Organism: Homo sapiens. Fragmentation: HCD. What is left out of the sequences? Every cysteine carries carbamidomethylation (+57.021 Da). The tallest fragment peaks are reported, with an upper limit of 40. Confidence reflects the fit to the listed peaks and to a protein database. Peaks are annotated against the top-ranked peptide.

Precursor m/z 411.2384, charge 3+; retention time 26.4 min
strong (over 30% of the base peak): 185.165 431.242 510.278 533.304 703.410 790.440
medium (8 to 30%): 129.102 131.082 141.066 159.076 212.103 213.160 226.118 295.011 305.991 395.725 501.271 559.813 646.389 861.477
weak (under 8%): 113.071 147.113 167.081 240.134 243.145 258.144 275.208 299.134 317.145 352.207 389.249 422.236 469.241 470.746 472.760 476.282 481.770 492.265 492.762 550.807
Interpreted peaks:
ion	m/z
y1+	147.113
y2+	275.208
y3+	389.249
y4+	476.282
y5+	533.304
y6+	646.389
y7+	703.410
y7++	352.207
y8+	790.440
y8++	395.725
y9+	861.477
y9++	431.242
y10++	481.770
y11++	510.278
y12++	559.813
b2+	213.160
y1-H2O+	129.102
y9-H2O++	422.236
y10-H2O++	472.760
y11-H2O++	501.271
y12-H2O++	550.807
a2+	185.165
internal-GT-CO	131.082
internal-GT-H2O	141.066
internal-GT	159.076
internal-VGT-H2O	240.134
internal-NK	243.145
internal-VGT	258.144
internal-GTAS	317.145
Assignment: LVGTASGLGSNKK
Estimated confidence: 0.99
Next best: none
Precursor error: +0.1 ppm
Explained intensity: 84%
Cleavages seen: 12 of 12
Protein match: Ataxin-7-like protein 3 (ATXN7L3, Q14CW9)
Location: 317-329
Species: Homo sapiens
Precursor neutral mass: 1230.693 Da
Residues whose order the peaks leave open: none